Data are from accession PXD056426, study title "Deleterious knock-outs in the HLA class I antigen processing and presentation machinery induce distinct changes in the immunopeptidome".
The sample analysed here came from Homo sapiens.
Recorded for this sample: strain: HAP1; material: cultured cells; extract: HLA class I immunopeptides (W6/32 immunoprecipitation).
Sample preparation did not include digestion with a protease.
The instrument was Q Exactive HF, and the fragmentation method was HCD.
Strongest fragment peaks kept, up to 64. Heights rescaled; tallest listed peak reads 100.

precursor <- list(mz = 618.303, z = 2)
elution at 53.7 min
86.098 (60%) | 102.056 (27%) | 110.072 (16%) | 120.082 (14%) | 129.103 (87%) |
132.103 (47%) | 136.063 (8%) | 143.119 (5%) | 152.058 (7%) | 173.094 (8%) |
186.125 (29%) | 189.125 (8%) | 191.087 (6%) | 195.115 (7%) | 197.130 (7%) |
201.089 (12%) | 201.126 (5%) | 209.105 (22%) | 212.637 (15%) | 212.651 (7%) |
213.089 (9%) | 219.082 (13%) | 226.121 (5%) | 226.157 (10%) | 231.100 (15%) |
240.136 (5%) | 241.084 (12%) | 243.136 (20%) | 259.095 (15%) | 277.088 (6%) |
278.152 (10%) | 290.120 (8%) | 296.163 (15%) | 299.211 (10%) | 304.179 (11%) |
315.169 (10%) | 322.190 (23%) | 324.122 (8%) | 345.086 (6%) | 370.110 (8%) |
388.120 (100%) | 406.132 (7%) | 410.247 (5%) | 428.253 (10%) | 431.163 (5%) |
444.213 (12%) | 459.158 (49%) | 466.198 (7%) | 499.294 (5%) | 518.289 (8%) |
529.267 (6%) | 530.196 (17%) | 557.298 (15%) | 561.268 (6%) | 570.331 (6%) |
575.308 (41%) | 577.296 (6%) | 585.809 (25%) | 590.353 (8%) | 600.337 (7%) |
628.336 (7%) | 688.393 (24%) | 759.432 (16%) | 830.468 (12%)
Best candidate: EEM[Oxidation]AALGKEEL [99%]
Chemical formula: C51H86N12O21S; Backbone bonds with an ion: 7 of 10; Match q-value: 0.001; Protein match: Coiled-coil domain-containing protein 85B (CCDC85B, Q15834); Position in protein: 14-24; Organism: Homo sapiens; Measured neutral mass: 1234.591 Da; Order taken from the database: K8-E10
Identified fragments: y1 = 132.103, y4 = 518.289, y5 = 575.308, y6 = 688.393, y7 = 759.432, y8 = 830.468, b2 = 259.095, b3 = 406.132, y2-18 = 243.136, y5-18 = 557.298, b2-18 = 241.084, b3-18 = 388.120, b4-18 = 459.158, b5-18 = 530.196, a1 = 102.056, a2 = 231.100, int GK = 186.125, int M[Oxidation]A-28 = 191.087, int M[Oxidation]A = 219.082, int EM[Oxidation] = 277.088, int M[Oxidation]AA = 290.120, int LGK = 299.211, int GKE = 315.169, int LGKE = 428.253, int GKEE = 444.213, Imm-L/I = 86.098